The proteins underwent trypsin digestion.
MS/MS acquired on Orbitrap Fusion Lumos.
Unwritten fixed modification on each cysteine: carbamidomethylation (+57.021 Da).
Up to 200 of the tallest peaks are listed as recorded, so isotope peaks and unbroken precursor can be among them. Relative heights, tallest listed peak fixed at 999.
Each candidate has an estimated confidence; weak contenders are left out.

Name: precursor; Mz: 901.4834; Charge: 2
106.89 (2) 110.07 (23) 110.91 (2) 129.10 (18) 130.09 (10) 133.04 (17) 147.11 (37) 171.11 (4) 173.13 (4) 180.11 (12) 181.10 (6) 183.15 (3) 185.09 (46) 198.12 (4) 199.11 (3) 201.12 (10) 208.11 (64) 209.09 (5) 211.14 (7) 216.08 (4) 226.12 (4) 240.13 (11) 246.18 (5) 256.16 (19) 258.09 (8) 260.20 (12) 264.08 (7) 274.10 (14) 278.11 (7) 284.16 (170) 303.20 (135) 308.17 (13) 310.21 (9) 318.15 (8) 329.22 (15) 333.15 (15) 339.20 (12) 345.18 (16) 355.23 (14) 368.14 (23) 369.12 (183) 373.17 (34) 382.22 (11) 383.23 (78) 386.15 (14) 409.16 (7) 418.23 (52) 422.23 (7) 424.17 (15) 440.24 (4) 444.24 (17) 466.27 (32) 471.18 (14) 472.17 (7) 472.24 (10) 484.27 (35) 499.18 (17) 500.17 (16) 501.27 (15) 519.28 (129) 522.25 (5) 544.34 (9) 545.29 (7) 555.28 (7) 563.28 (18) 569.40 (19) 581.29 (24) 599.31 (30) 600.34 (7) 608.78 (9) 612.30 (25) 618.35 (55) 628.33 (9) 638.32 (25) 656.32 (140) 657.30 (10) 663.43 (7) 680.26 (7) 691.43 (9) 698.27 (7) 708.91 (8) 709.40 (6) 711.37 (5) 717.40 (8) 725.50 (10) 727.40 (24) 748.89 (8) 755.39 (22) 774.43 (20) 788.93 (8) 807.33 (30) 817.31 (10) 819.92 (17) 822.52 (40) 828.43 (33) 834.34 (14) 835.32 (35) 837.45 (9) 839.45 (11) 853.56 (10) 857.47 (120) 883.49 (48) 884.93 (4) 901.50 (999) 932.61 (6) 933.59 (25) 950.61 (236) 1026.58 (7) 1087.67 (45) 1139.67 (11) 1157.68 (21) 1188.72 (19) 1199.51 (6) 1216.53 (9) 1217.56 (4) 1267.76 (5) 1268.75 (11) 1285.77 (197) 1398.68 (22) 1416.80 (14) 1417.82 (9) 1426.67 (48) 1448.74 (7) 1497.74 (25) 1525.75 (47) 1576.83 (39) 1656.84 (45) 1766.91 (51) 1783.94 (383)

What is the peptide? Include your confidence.
- QPCMPTHPQRPLVLK - 99%

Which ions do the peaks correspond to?
110.07 [immonium H], 129.10 [y1-H2O], 130.09 [y1-NH3], 133.04 [immonium C(cam)], 147.11 [y1], 198.12 [a2], 208.11 [b2-H2O], 209.09 [b2-NH3], 226.12 [b2], 260.20 [y2], 310.21 [int(PLV)], 368.14 [b3-H2O], 369.12 [b3-NH3], 382.22 [int(PQR)], 386.15 [b3], 499.18 [b4-H2O], 500.17 [b4-NH3], 519.28 [int(HPQR)], 544.34 [y9^2], 569.40 [y5], 608.78 [b10-NH3^2], 657.30 [b11-NH3^2], 691.43 [int(PQRPLV)], 698.27 [b6-NH3], 708.91 [y12^2], 725.50 [y6], 788.93 [y13^2], 819.92 [b14-NH3^2], 828.43 [b14^2], 834.34 [b7-H2O], 835.32 [b7-NH3], 837.45 [y14^2], 853.56 [y7], 933.59 [y8-NH3], 950.61 [y8], 1087.67 [y9], 1188.72 [y10], 1216.53 [b10-NH3], 1267.76 [y11-H2O], 1268.75 [y11-NH3], 1285.77 [y11], 1416.80 [y12], 1426.67 [b12-NH3], 1525.75 [b13-NH3], 1576.83 [y13]